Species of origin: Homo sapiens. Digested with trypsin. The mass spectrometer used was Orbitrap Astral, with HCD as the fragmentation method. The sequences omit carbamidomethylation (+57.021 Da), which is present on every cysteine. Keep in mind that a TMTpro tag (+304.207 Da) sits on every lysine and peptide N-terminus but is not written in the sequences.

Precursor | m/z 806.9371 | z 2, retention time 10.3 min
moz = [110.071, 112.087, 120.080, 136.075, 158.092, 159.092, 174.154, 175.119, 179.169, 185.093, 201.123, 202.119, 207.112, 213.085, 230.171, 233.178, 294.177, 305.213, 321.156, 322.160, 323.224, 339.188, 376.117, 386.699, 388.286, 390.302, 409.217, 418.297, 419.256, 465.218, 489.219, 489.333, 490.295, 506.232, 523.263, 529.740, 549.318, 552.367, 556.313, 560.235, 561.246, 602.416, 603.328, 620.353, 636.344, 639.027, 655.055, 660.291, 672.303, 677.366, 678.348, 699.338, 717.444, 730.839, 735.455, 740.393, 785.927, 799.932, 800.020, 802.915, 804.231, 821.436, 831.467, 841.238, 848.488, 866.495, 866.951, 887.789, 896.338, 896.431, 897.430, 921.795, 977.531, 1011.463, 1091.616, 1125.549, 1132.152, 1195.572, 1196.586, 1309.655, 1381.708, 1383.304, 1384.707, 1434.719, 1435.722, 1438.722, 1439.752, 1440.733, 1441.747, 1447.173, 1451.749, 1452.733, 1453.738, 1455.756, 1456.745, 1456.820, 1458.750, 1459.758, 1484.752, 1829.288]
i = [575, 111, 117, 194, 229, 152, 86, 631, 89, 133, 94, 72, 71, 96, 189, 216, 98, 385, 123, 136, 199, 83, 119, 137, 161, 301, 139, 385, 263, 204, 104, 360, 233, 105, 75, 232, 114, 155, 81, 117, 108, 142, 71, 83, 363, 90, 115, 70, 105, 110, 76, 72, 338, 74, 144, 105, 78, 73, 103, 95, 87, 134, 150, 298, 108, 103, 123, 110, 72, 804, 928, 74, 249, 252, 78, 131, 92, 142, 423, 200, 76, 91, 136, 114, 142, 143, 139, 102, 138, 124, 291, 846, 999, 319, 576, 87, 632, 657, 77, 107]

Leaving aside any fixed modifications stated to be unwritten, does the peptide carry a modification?
Modifications to report: none.

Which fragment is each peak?
- 175.119: y1 +R
- 409.217: y3 +AY
- 523.263: y4 +N
- 636.344: y5 +I
- 896.431: y7 +ME
- 1011.463: y8 +D
- 506.232: y8++
- 1195.572: y10 +AL
- 418.297: b1 +L
- 489.333: b2 +A
- 602.416: b3 +L
- 717.444: b4 +D
- 848.488: b5 +M
- 977.531: b6 +E
- 158.092: y1-NH3
- 321.156: y2-NH3
- 390.302: a1
- 376.117: int DME
- 112.087: Imm-R-NH3
- 136.075: Imm-Y
- 305.213: cleaved tag

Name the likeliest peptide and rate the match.
#1 LALDMEINAYR, probability 99%

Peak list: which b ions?
b1, b2, b3, b4, b5 and b6.

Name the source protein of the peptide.
Lamin-B2 (LMNB2, Q03252), residues 382 to 392.

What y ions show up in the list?
y1, y3, y4, y5, y7, y8 and y10.

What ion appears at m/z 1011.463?
That's y8 at m/z 1011.463, in other words the last 8 residues (DMEINAYR), charge 1+.